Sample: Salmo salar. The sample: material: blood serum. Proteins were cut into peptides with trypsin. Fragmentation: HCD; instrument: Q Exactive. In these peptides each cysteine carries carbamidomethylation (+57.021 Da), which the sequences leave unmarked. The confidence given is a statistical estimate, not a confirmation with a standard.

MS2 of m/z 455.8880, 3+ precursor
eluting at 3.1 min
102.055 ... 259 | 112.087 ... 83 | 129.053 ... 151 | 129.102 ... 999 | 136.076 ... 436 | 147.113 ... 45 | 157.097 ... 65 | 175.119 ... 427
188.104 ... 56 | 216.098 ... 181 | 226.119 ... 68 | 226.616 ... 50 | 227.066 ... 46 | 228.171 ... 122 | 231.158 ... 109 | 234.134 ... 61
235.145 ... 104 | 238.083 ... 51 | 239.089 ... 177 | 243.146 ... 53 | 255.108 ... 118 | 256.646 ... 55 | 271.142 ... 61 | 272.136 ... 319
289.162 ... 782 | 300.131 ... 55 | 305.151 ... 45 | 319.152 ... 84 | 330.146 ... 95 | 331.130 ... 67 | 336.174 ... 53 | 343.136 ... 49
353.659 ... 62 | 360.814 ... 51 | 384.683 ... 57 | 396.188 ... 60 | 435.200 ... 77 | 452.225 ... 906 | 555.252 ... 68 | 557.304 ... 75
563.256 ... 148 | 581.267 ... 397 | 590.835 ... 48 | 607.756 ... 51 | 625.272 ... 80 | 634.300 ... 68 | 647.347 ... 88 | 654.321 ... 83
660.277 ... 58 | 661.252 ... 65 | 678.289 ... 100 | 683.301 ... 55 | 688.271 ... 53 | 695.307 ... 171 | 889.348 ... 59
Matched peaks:
  175.119 y1
  289.162 y2
  452.225 y3
  226.616 y3 2+
  581.267 y4
  695.307 y5
  228.171 b2
  557.304 b5
  336.174 b6 2+
  272.136 y2-NH3
  435.200 y3-NH3
  563.256 y4-H2O
  678.289 y5-NH3
  654.321 b6-NH3
  384.683 b7-NH3 2+
  188.104 internal-NT-CO
  216.098 internal-NT
  243.146 internal-KN
  343.136 internal-NNN
  102.055 imm. E
  112.087 imm. R-NH3
  136.076 imm. Y
ID: VKNTNNNEYNR
Est. probability: 98%
Modified residues: none; Chemical formula: C55H88N20O21; Calculated monoisotopic mass: 1364.6433 Da; Error: -0.8 ppm; Explained intensity: 59%; Cleavages seen: 7 of 10; From protein: Complement component C9 (c9, A0A1S3LT49); Protein positions: 189-199; Species: Salmo salar; Order not shown by the fragments: V1-K2, N3-N5